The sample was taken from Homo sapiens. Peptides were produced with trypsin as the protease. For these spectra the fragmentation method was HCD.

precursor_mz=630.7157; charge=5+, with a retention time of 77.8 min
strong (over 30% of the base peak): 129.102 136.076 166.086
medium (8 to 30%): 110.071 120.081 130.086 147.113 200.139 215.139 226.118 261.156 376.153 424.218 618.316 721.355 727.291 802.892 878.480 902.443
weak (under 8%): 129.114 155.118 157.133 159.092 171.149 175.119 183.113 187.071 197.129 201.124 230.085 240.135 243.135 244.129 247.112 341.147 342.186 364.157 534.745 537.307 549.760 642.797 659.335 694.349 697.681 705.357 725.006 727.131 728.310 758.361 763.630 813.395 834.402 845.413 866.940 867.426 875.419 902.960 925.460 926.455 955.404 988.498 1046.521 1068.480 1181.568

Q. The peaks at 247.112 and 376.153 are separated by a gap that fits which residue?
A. The difference is 129.041, which corresponds to glutamate (E), residue mass 129.043.

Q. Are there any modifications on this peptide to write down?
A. Yes. Reportable: oxidation on M2 and deamidation on N10.

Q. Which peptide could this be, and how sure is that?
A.
1. VM[Oxidation]ELEKEIAN[Deamidated]ATAKPEDRNDPMLLYNK | good, 85%
2. anything else | speculative, 15%

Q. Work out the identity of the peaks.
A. y1 at 147.113, y2 at 261.156, y3 at 424.218, y4 at 537.307, y7 at 878.480, y13^2 at 802.892, y14^2 at 866.940, y15^2 at 902.443, y17^3 at 659.335, y18^3 at 697.681, y19^3 at 721.355, y24^3 at 925.460, b2 at 247.112, b3 at 376.153, b7 at 875.419, b8 at 988.498, y1-H2O at 129.102, y1-NH3 at 130.086, y2-NH3 at 244.129, b2-CH4SO at 183.113, internal PML at 342.186, imm R at 129.114, imm Y at 136.076

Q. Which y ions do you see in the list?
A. y1, y2, y3, y4, y7, y13, y14, y15, y17, y18, y19 and y24.